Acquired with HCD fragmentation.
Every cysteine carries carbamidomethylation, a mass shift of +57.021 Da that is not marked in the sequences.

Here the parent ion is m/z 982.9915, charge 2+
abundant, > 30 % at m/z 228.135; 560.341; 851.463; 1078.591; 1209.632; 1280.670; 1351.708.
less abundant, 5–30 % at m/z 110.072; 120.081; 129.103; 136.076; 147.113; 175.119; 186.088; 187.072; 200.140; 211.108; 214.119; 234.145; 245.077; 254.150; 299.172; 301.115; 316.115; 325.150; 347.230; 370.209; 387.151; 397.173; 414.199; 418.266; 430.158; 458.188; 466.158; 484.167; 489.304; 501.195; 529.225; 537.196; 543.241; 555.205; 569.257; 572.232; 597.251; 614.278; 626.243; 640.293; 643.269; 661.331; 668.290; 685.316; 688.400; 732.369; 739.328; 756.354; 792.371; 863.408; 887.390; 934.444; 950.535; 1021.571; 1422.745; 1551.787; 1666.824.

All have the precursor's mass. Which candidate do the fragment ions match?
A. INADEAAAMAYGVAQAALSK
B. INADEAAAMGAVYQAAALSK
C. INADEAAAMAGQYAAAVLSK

B fits best.

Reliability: 0.99
Marked peaks: y1 147.113, y2 234.145, y3 347.230, y4 418.266, y5 489.304, y6 560.341, y7 688.400, y8 851.463, y9 950.535, y10 1021.571, y11 1078.591, y12 1209.632, y13 1280.670, y14 1351.708, y15 1422.745, y16 1551.787, y17 1666.824, b2 228.135, b3 299.172, b4 414.199, b5 543.241, b6 614.278, b7 685.316, b8 756.354, b9 887.390, y1-H2O 129.103, b2-NH3 211.108, b4-NH3 397.173, b6-NH3 597.251, b7-NH3 668.290, b8-NH3 739.328, a2 200.140, NA internal 186.088, AD internal 187.072, AAA internal 214.119, DE internal 245.077, NAD internal 301.115, ADE internal 316.115, ADEA internal 387.151, NADE internal 430.158, imm Y 136.076